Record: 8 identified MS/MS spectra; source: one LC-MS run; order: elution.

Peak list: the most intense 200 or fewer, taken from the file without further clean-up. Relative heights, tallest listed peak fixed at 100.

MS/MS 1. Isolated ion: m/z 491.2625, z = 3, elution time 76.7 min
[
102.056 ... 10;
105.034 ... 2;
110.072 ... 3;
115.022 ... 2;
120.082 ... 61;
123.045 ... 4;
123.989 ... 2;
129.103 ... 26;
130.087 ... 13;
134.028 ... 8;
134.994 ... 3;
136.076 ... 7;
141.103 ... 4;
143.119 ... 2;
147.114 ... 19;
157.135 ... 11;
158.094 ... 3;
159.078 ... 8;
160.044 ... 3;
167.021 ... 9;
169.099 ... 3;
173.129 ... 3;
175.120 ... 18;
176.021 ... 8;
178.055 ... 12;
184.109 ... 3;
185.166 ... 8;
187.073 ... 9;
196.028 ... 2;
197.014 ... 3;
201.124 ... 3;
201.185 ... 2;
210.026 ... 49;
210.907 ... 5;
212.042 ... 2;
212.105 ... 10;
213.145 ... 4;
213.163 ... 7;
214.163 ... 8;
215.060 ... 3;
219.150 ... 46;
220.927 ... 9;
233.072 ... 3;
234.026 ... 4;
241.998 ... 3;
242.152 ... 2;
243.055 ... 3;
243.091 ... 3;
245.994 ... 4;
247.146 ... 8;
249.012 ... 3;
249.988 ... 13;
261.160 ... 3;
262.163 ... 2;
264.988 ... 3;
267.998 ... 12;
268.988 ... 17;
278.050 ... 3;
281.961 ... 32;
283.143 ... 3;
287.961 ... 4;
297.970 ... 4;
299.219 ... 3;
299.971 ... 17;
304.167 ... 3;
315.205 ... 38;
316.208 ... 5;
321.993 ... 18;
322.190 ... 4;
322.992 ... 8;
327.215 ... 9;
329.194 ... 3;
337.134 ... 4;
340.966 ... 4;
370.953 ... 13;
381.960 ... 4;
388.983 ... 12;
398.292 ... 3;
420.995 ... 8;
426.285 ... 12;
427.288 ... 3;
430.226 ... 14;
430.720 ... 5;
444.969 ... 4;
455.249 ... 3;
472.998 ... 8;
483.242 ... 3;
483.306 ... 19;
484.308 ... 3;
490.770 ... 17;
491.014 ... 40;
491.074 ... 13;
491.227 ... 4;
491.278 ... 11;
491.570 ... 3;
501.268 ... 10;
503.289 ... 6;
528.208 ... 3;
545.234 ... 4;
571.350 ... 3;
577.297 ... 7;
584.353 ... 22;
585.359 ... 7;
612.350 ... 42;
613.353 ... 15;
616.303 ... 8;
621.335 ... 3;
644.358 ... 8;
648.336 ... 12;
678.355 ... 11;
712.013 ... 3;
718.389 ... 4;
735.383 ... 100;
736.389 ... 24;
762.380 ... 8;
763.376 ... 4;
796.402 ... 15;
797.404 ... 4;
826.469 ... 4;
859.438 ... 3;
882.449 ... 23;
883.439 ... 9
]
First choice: RGIVGEPNAFDPAK with an M+1 precursor (very high)
Assignments: imm E (102.056); imm F (120.082); y(1)-H2O (129.103); y(1)-NH3 (130.087); y(1) (147.114); y(2)-NH3 (201.124); int PNA (283.143); a(3) (299.219); y(3) (315.205); y(3)+i (316.208); b(3) (327.215); a(4) (398.292); b(4) (426.285); b(4)+i (427.288); y(4) (430.226); b(5) (483.306); b(5)+i (484.308); int PNAFD (545.234); y(5) (577.297); a(6) (584.353); a(6)+i (585.359); b(6) (612.350); b(6)+i (613.353); y(6) (648.336); y(7) (762.380); y(7)+i (763.376); y(8) (859.438)

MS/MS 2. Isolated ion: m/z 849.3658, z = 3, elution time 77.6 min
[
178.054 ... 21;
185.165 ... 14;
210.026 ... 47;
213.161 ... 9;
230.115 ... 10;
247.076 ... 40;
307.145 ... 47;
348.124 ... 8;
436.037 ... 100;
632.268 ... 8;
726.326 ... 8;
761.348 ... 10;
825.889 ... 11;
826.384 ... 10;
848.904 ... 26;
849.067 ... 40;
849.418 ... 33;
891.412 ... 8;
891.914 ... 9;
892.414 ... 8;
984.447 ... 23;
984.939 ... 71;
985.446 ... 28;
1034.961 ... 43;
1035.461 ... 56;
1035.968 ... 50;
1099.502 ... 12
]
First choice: MDTQTGEMSIC[+57.0215]EERDNQLVC[+57.0215]K with an M+2 precursor (high) or MDTQ[+0.9840]TGEMSIC[+57.0215]EERDNQLVC[+57.0215]K with an M+1 precursor (very low)
The extra dalton could be deamidation or an isotope peak.
Assignments under the best match: b(2) (247.076); y(2) (307.145); b(3) (348.124); y(13)²⁺ (825.889); y(13)²⁺+i (826.384); y(14)²⁺ (891.412); y(14)²⁺+i (891.914); y(14)²⁺+2i (892.414); y(16)²⁺ (984.447); y(17)²⁺ (1034.961); y(17)²⁺+i (1035.461); y(17)²⁺+2i (1035.968)

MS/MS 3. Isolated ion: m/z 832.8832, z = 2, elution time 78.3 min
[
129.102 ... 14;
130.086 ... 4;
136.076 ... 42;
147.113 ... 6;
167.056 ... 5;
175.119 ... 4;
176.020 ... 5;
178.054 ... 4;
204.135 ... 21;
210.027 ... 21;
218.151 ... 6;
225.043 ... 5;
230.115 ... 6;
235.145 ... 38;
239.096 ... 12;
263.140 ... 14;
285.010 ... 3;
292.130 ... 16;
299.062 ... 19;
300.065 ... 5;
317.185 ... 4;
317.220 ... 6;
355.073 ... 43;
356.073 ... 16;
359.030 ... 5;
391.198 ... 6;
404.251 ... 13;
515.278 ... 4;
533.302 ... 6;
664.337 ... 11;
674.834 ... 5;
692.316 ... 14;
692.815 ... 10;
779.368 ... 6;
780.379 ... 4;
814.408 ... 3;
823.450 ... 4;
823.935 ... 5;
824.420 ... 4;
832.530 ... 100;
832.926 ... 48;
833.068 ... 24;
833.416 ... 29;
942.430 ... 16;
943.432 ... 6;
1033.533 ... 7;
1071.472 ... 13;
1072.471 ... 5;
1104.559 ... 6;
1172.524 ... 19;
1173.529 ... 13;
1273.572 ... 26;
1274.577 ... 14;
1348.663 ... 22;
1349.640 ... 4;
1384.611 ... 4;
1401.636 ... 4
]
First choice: VYQTTEYDMESIGK with an M+1 precursor (very high)
Assignments: y(1)-H2O (129.102); y(1)-NH3 (130.086); imm Y (136.076); y(1) (147.113); y(2) (204.135); int QT (230.115); a(2) (235.145); b(2) (263.140); int YQ (292.130); y(3) (317.220); b(3) (391.198); y(4) (404.251); y(5)-H2O (515.278); y(5) (533.302); y(6) (664.337); y(12)-H2O²⁺ (692.316); y(12)-H2O²⁺+i (692.815); y(7) (779.368); y(8) (942.430); y(8)+i (943.432); y(9) (1071.472); y(9)+i (1072.471); y(10) (1172.524); y(10)+i (1173.529); y(11) (1273.572); y(11)+i (1274.577); y(12)-NH3 (1384.611); y(12) (1401.636)

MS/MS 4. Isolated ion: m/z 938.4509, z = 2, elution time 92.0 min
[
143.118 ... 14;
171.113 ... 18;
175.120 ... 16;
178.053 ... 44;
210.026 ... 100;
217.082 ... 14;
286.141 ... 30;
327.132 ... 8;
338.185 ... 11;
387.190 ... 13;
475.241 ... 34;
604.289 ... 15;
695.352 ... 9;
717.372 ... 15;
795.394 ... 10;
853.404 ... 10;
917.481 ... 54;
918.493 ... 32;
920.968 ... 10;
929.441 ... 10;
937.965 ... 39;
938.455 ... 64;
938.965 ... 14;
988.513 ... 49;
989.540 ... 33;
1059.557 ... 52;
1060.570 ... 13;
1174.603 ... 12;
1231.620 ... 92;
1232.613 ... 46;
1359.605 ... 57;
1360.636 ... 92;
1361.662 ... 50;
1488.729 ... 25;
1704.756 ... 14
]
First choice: AVDTQEGDAASLLEHYR with an M+1 precursor (very high)
Assignments: a(2) (143.118); b(2) (171.113); y(1) (175.120); int DT (217.082); b(3) (286.141); y(2) (338.185); b(4) (387.190); y(3) (475.241); y(4) (604.289); y(5) (717.372); y(14)²⁺ (795.394); y(7) (917.481); p-NH3²⁺ (929.441); y(8) (988.513); y(9) (1059.557); y(9)+i (1060.570); y(10) (1174.603); y(11) (1231.620); y(11)+i (1232.613); y(12) (1360.636); y(13) (1488.729); y(15) (1704.756)

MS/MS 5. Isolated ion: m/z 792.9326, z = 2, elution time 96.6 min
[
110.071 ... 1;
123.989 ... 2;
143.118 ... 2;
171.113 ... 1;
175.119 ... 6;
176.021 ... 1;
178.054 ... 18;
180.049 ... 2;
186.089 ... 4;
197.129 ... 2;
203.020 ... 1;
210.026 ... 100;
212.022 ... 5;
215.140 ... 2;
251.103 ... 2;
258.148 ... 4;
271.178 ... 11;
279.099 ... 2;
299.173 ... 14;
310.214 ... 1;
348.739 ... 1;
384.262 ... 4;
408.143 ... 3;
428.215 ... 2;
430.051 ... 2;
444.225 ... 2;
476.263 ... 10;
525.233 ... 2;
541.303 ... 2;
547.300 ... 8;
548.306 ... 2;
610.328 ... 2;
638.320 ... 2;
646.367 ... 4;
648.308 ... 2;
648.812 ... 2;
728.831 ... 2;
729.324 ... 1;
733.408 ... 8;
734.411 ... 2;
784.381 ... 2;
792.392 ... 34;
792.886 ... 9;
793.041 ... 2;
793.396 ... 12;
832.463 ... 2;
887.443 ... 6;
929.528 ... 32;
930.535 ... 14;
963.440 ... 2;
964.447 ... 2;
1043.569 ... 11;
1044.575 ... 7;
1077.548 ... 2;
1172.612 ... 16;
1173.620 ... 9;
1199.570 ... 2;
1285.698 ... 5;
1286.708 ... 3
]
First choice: GAGLIENPVSVAPGFR with an M+1 precursor (very high)
Assignments: y(1) (175.119); b(3) (186.089); int SVA (258.148); a(4) (271.178); b(4) (299.173); y(4) (476.263); b(6) (541.303); y(5) (547.300); y(5)+i (548.306); b(7)-NH3 (638.320); y(6) (646.367); y(7) (733.408); y(7)+i (734.411); y(8) (832.463); y(9) (929.528); y(9)+i (930.535); y(10) (1043.569); y(10)+i (1044.575); y(11) (1172.612); y(11)+i (1173.620); y(12) (1285.698); y(12)+i (1286.708)

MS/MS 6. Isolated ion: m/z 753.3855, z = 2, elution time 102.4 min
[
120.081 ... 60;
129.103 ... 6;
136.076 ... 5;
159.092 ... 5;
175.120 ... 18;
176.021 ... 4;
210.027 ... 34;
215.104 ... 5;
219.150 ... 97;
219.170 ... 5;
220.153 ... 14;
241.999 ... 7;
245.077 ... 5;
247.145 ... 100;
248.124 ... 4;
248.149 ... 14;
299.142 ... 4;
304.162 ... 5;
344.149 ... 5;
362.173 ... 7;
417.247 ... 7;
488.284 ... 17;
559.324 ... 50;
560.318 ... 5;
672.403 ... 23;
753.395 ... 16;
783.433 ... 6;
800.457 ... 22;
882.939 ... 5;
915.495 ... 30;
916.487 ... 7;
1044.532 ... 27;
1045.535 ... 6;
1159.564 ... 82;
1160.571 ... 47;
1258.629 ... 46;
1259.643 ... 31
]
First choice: VFVDEDQIAALER with an M+1 precursor (very high)
Assignments: imm F (120.081); y(1) (175.120); int VD (215.104); a(2) (219.150); a(2)+i (220.153); int DE (245.077); b(2) (247.145); b(2)+i (248.149); y(2) (304.162); int VDE (344.149); int FVD (362.173); y(3) (417.247); y(4) (488.284); y(5) (559.324); y(6) (672.403); y(7)-NH3 (783.433); y(7) (800.457); y(8) (915.495); y(9) (1044.532); y(9)+i (1045.535); y(10) (1159.564); y(10)+i (1160.571); y(11) (1258.629); y(11)+i (1259.643)

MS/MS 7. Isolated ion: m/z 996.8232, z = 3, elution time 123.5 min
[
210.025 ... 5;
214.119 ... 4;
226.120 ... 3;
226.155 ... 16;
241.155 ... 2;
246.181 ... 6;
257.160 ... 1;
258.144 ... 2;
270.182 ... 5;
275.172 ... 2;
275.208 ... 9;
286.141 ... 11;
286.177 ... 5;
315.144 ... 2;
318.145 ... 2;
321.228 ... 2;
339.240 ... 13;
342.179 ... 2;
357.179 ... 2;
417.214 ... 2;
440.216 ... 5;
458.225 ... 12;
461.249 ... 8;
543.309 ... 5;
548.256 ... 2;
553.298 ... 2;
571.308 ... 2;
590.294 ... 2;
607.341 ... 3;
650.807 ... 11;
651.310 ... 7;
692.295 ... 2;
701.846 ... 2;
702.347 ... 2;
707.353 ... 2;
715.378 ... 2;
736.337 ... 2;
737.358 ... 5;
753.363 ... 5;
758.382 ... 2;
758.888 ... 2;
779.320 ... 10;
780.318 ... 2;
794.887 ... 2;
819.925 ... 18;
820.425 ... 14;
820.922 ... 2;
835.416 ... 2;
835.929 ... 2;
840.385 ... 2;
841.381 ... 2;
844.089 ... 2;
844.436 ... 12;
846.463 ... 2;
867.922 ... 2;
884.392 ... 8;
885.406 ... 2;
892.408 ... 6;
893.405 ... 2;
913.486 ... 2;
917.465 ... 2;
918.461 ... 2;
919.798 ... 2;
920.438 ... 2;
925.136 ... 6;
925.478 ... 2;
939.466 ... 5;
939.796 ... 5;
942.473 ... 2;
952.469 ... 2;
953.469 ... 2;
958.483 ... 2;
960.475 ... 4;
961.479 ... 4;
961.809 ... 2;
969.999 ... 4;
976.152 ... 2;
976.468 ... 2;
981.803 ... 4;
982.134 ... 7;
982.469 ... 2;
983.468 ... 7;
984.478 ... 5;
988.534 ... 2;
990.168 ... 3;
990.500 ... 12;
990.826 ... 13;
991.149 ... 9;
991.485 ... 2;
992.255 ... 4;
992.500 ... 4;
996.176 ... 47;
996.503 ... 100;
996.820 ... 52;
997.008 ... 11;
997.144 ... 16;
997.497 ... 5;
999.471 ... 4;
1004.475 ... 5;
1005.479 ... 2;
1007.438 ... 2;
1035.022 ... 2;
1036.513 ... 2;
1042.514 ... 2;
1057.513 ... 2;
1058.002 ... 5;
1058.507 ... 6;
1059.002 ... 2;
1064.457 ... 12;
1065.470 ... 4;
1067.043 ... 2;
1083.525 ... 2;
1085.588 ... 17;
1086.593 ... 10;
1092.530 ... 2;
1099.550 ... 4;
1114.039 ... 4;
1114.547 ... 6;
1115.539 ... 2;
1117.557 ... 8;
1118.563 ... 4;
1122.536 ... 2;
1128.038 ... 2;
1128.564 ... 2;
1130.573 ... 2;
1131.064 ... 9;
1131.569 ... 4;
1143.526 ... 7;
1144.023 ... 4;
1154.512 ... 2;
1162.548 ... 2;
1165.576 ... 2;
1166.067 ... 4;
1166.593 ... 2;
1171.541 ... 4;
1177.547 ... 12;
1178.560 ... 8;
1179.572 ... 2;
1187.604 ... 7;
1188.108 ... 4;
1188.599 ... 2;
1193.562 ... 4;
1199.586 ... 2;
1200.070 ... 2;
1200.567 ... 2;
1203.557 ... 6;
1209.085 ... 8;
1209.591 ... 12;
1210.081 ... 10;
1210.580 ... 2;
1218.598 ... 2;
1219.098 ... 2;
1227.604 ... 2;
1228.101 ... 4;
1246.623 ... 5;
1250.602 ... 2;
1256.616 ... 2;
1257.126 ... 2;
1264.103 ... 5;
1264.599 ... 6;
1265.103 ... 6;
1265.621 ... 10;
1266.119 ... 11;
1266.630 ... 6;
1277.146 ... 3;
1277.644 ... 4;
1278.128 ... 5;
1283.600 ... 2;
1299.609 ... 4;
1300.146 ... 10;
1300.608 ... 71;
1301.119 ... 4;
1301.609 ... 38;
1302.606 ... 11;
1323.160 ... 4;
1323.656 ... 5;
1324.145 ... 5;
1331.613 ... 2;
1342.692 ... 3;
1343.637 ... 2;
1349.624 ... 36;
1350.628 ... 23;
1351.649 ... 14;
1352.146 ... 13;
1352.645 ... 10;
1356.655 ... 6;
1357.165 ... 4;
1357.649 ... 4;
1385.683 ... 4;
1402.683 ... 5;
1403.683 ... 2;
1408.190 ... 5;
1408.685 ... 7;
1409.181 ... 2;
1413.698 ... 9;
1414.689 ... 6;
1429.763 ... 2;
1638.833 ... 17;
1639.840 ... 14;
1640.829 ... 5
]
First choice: TALGDISFDEKGDPKLPGYVMYEWQK with an M+1 precursor (very high)
Assignments: int PK (226.155); y(2)-H2O (257.160); y(2)-NH3 (258.144); y(2) (275.172); int LGD (286.141); b(3) (286.177); int WQ (315.144); int PGY (318.145); int PKL (339.240); int ALGD (357.179); int PGYV (417.214); b(5)-H2O (440.216); b(5) (458.225); y(3) (461.249); int PGYVM (548.256); b(6)-H2O (553.298); b(6) (571.308); y(4) (590.294); y(10)²⁺ (650.807); y(10)²⁺+i (651.310); y(11)²⁺ (707.353); y(5)-NH3 (736.337); y(5) (753.363); y(13)²⁺ (819.925); y(13)²⁺+i (820.425); y(13)²⁺+2i (820.922); b(16)-H2O²⁺ (835.416); b(16)-NH3²⁺ (835.929); b(16)²⁺ (844.436); y(6) (884.392); b(9) (920.438); y(16)-NH3²⁺ (961.479); y(16)²⁺ (969.999); y(7) (983.468); y(7)+i (984.478); p-H2O³⁺ (990.500); y(18)-NH3²⁺ (1083.525); y(19)²⁺ (1165.576); b(22)²⁺ (1199.586); y(20)-H2O²⁺ (1200.070); y(20)-H2O²⁺+i (1200.567); y(9) (1203.557); y(20)²⁺ (1209.085); y(20)²⁺+i (1209.591); y(21)-H2O²⁺ (1256.616); y(21)-H2O²⁺+i (1257.126); b(23)²⁺ (1264.103); b(23)²⁺+i (1264.599); b(23)²⁺+2i (1265.103); y(21)²⁺ (1265.621); y(21)²⁺+i (1266.119); y(21)²⁺+2i (1266.630); y(10)-NH3 (1283.600); y(10) (1300.608); y(10)+i (1301.609); y(10)+2i (1302.606); y(22)²⁺ (1323.160); y(22)²⁺+i (1323.656); b(13)-H2O (1331.613); b(13) (1349.624); b(13)+i (1350.628); y(23)²⁺ (1351.649); y(23)²⁺+i (1352.146); y(23)²⁺+2i (1352.645); y(24)²⁺ (1408.190); y(24)²⁺+i (1408.685); y(24)²⁺+2i (1409.181); y(11) (1413.698); y(11)+i (1414.689); y(13) (1638.833); y(13)+i (1639.840); y(13)+2i (1640.829)

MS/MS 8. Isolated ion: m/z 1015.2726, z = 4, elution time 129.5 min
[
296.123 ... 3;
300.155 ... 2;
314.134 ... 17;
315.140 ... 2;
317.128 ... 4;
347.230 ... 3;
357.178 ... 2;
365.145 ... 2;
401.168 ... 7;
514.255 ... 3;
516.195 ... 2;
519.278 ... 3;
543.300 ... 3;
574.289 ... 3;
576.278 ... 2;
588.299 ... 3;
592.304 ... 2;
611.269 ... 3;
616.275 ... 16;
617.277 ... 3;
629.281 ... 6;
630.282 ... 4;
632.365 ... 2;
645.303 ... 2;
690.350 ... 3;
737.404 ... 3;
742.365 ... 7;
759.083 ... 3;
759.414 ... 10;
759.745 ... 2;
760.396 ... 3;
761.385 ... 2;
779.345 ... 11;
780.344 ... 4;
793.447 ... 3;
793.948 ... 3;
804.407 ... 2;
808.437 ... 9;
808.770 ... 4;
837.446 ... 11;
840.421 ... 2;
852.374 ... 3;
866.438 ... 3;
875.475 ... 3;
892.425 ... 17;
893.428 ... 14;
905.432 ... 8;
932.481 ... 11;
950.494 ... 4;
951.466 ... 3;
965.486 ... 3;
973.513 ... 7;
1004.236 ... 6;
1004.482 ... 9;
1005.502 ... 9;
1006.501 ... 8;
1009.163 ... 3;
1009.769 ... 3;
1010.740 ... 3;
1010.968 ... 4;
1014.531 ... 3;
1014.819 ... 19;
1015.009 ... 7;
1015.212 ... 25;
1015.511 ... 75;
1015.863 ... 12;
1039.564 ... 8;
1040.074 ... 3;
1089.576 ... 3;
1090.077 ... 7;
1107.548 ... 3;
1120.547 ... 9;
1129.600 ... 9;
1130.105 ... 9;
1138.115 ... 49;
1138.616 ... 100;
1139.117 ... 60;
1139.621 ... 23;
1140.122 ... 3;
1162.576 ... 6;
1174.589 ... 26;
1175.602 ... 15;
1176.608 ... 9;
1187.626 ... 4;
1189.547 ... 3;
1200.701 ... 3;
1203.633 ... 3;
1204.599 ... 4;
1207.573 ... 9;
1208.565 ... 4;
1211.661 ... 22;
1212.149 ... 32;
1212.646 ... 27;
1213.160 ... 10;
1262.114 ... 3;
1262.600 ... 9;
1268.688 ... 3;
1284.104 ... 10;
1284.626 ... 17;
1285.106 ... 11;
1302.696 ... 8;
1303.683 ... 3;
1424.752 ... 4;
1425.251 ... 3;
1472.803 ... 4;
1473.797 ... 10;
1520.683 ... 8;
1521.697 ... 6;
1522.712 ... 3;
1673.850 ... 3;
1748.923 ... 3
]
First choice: LADC[+57.0215]GVYLLDSPTDIFPTTLNYLGLKPQSTELGDLSK with an M+3 precursor (high) or LADC[+57.0215]GVYLLDSPTDIFPTTLN[+0.9840]YLGLKPQSTELGDLSK with an M+2 precursor (very low)
The extra dalton could be deamidation or an isotope peak.
Assignments under the best match: int PTD-H2O (296.123); b(3) (300.155); int PTD (314.134); int PTD+i (315.140); int C[+57.0215]GV (317.128); y(3) (347.230); int DSPT (401.168); y(5) (519.278); int PTDIF (574.289); b(6) (616.275); b(6)+i (617.277); y(6) (632.365); int PTTLNY (690.350); y(21)³⁺ (759.083); y(21)³⁺+i (759.414); y(21)³⁺+2i (759.745); b(7) (779.345); b(7)+i (780.344); y(15)²⁺ (793.447); y(15)²⁺+i (793.948); b(8) (892.425); b(8)+i (893.428); b(9) (1005.502); b(9)+i (1006.501); y(20)²⁺ (1089.576); y(20)²⁺+i (1090.077); b(10) (1120.547); y(21)-NH3²⁺ (1129.600); y(21)-NH3²⁺+i (1130.105); y(21)²⁺ (1138.115); y(21)²⁺+i (1138.616); y(21)²⁺+2i (1139.117); y(21)²⁺+3i (1139.621); y(11) (1174.589); y(11)+i (1175.602); y(11)+2i (1176.608); b(11)-H2O (1189.547); b(11) (1207.573); y(22)²⁺ (1211.661); y(12) (1302.696); y(26)²⁺ (1424.752); y(26)²⁺+i (1425.251); y(14) (1472.803); y(14)+i (1473.797); b(14) (1520.683); b(14)+i (1521.697); b(14)+2i (1522.712); y(16) (1748.923)

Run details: Digestion: trypsin. MS/MS acquired on Q Exactive.